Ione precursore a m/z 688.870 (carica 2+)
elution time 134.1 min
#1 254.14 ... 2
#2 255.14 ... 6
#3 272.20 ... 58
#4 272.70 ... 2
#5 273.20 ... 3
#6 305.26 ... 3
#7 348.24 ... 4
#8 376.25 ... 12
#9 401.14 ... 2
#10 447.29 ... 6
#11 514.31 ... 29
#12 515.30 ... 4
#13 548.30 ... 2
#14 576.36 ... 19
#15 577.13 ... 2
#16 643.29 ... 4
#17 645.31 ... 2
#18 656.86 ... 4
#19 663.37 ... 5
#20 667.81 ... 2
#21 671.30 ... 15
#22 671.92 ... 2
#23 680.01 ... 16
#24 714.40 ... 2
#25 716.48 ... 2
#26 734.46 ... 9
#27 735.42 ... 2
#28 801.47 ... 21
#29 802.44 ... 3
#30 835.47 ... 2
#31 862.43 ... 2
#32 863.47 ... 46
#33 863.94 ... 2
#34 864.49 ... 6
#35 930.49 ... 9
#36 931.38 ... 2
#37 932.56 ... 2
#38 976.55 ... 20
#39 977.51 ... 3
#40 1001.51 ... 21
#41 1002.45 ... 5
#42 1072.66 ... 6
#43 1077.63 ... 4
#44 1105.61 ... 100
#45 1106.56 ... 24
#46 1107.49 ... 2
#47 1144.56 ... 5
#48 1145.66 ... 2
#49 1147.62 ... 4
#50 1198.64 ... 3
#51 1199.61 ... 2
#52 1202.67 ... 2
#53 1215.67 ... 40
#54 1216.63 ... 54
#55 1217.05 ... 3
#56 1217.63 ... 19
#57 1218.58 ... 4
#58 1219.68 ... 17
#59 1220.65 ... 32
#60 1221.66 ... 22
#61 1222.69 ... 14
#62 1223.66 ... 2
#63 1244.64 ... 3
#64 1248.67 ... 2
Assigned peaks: [(272.20, "y2"), (514.31, "y4"), (643.29, "y5"), (714.40, "y6"), (801.47, "y7"), (930.49, "y8"), (1001.51, "y9"), (376.25, "b1"), (447.29, "b2"), (576.36, "b3"), (663.37, "b4"), (734.46, "b5"), (863.47, "b6"), (976.55, "b7"), (1105.61, "b8"), (1202.67, "b9"), (254.14, "y2-H2O"), (255.14, "y2-NH3"), (645.31, "b4-H2O"), (716.48, "b5-H2O"), (348.24, "a1"), (1077.63, "a8"), (680.01, "precursor-H2O(2+)"), (515.30, "y4 iso1"), (735.42, "b5 iso1"), (802.44, "y7 iso1"), (931.38, "y8 iso1"), (977.51, "b7 iso1"), (1002.45, "y9 iso1"), (1106.56, "b8 iso1")]
Rank 1: (tmtpro)-AAESAEIEPR
Match confidence: 0.99
Modifications: a TMTpro tag on the N-terminus; Chemical formula: C52[13C]7H98N14[15N]2O21; Explained intensity: 61%; Backbone bonds with an ion: 9 of 9; Source protein: E3 ubiquitin-protein ligase RAD18 (RAD18, Q9NS91); Protein positions: 480-489; Protein's organism: Homo sapiens; Measured neutral mass: 1375.725 Da; Order taken from the database: none

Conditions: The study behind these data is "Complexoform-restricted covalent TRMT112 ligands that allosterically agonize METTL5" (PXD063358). The sample comes from Homo sapiens. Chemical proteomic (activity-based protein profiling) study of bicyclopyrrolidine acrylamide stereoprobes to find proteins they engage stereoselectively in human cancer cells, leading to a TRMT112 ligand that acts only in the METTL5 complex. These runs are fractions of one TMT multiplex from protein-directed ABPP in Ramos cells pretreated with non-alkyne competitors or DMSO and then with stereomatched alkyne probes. The sample: strain: Ramos; material: cells; extract: streptavidin enrichment of probe-labelled proteins (protein-directed ABPP); method: TMT multiplex, MS3, Orbitrap; multiplexed conditions: DMSO or competitors FWG-1A, FWG-1B, FWG-2A, FWG-2B (50 µM, 3 h) followed by alkyne probes FWG-3A, FWG-3B, FWG-4A, FWG-4B (10 µM, 1 h); fraction: 02. Peptides were generated by digestion with trypsin. The technique used to fragment the peptides was CID. The fragment scans are low resolution (about ±0.5 m/z).